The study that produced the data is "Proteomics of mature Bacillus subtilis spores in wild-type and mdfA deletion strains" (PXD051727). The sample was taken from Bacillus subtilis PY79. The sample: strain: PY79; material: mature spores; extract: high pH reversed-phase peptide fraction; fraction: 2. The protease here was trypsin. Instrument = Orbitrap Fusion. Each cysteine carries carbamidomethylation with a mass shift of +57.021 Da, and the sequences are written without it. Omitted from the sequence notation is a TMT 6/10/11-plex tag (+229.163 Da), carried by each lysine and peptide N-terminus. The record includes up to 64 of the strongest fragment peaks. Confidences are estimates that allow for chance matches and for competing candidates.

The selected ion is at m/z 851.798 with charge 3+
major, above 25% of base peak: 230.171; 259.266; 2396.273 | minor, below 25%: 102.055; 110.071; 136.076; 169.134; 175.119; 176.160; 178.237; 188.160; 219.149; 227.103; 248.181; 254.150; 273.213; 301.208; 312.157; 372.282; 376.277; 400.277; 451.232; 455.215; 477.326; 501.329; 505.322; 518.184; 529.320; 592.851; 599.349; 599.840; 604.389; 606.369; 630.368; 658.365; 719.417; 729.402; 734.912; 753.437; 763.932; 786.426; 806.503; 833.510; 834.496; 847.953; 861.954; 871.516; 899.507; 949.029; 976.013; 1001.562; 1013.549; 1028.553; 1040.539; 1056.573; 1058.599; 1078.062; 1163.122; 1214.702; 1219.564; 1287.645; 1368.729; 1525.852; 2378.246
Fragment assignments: immonium E at 102.06 | intact tag at 230.17 | a1+ at 273.21 | b1+ at 301.21 | PVD internal at 312.16 | a2+ at 372.28 | y1+ at 376.28 | b2+ at 400.28 | PEID internal at 455.22 | a3+ at 501.33 | y2+ at 505.32 | b3+ at 529.32 | y3+ at 604.39 | a4+ at 630.37 | b4+ at 658.37 | y4+ at 719.42 | b5+ at 729.40 | b6+ at 786.43 | a7+ at 871.52 | b7+ at 899.51 | b8+ at 1028.55 | y7+ at 1058.60 | y8+ at 1214.70 | y11+ at 1525.85
Plausible peptides:
#1 AVEEAGIEPVDRPEIDVEK | 0.99
PTMs: only the fixed ones
Elemental formula: C106[13C]8H187N25[15N]2O38
Calculated mass: 2552.3739 Da
Bond coverage: 14 of 18
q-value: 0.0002